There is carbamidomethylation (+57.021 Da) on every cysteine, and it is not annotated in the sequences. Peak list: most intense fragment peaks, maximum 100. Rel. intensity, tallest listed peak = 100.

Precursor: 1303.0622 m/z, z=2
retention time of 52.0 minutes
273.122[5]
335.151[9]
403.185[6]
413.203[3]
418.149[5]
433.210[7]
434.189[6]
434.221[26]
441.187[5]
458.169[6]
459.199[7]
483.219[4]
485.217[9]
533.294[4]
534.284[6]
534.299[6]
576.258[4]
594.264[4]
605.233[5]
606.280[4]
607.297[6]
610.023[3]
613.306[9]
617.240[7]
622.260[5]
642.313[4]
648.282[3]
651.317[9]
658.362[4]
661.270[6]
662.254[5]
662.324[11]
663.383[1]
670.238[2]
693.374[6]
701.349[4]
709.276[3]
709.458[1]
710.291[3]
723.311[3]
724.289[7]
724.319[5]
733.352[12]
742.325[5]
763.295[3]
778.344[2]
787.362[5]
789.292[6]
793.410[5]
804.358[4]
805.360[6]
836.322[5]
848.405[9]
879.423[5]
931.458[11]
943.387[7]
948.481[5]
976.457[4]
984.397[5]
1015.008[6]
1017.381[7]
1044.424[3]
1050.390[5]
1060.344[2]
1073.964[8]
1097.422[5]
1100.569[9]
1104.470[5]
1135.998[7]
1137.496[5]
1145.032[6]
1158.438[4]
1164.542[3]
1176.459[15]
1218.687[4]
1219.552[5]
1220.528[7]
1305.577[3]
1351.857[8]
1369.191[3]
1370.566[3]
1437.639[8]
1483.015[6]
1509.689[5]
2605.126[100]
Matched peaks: 273.12: b(3)+, 335.15: y(2)+, 434.22: y(3)+, 441.19: b(4)-H2O+, 459.20: b(4)+, 533.29: y(4)+, 594.26: a(5)+, 605.23: b(5)-NH3+, 622.26: b(5)+, 662.32: y(5)+, 723.31: b(6)+, 733.35: y(6)+, 804.36: b(7)-H2O+, 805.36: b(7)-NH3+, 848.41: y(7)+, 976.46: y(8)+, 1073.96: y(18)++, 1097.42: b(9)+, 1219.55: y(10)+, 1437.64: y(12)+, 2605.13: parent+
Sequences that fit:
* GNTWYTVCDAAFDQQDAEVVCR: 99%
Modified residues: only the fixed ones | Mass error: +3.4 ppm | Observed mass: 2604.110 Da | Stretches of unproven order: G1-T3, V7-D9, A11-F12, D13-Q14, C21-R22

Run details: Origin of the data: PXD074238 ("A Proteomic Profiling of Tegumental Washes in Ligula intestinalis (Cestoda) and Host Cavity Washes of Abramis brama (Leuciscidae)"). Experimental condition: extract: PBS wash with protease inhibitors. The sample was digested using trypsin. The data come from timsTOF Pro.